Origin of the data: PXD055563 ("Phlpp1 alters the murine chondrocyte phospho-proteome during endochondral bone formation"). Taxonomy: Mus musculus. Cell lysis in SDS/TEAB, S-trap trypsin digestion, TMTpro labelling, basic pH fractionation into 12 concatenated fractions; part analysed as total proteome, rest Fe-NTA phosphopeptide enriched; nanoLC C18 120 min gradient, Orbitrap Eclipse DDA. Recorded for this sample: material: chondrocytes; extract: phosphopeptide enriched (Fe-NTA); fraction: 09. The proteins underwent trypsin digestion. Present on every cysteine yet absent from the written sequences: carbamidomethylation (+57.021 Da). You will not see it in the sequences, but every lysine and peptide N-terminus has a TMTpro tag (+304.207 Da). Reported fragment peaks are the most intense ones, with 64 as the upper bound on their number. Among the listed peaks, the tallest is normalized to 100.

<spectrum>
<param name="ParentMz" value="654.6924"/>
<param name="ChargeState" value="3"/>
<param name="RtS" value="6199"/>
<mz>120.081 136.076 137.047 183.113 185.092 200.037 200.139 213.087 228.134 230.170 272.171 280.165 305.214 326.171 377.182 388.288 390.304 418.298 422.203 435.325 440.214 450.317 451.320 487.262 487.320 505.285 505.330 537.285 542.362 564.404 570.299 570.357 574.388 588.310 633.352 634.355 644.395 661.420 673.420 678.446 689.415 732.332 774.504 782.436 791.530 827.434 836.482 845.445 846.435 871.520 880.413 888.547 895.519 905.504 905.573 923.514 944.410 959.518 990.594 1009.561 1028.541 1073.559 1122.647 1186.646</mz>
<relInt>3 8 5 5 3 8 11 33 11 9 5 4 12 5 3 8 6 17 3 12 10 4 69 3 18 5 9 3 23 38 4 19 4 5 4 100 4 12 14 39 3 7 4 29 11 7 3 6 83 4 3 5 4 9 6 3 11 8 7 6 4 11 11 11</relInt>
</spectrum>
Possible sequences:
* IS[+79.9663]M[+15.9949]PDLNLNLK (confidence 99%)
Monoisotopic mass: 1961.0554 Da | Precursor mass error: -0.0 ppm | Protein match: AHNAK nucleoprotein (Ahnak, E9Q616) | Position in protein: 2947-2957 | Protein's organism: Mus musculus | Observed mass: 1961.055 Da
Assigned peaks:
ion	m/z
internal PD-CO	185.09
internal LN-CO	200.14
internal PD	213.09
internal LN	228.13
tag ion	305.21
internal PDL	326.17
a1	390.30
b1	418.30
internal PDLN	440.21
y1	451.32
b2-H3PO4	487.32
y2	564.40
b3-H3PO4	634.36
y3-NH3	661.42
y3	678.45
b3	732.33
y4-NH3	774.50
y4	791.53
b5-H3PO4	846.44
b5-CH4SO	880.41
y5-NH3	888.55
y5	905.57
b5	944.41
b6-H3PO4	959.52
b7-H3PO4	1073.56
b8-H3PO4	1186.65